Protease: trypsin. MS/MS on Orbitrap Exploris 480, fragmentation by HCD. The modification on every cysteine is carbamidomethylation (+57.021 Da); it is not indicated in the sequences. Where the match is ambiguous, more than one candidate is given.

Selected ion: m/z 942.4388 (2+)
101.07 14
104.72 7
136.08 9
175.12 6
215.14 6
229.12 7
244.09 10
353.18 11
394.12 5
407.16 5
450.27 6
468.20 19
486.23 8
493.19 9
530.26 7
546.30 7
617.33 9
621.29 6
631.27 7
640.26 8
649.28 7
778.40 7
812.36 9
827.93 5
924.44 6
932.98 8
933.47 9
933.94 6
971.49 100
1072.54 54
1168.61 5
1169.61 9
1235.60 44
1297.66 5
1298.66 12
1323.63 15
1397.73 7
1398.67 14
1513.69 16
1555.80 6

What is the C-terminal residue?
R (arginine).

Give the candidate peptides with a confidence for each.
ELQDYYTPQEAGNLSR 0.99

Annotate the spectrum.
971.49: y9+
1072.54: y10+
1235.60: y11+
468.20: b4-H2O+
1513.69: y13+
1398.67: y12+
101.07: imm(Q)
353.18: b3-H2O+
244.09: int(QD)
136.08: imm(Y)
617.33: y6+
546.30: y5+
631.27: b5-H2O+
649.28: b5+
215.14: a2+
175.12: y1+
621.29: a5+
407.16: int(QDY)

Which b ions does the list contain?
b5.

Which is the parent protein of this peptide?
Release factor glutamine methyltransferase (prmC, A0A6N2X891, Bacteroides intestinalis), residues 11 to 26.

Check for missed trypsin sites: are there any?
Zero missed sites.

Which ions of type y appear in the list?
y1, y5, y6, y9, y10, y11, y12 and y13.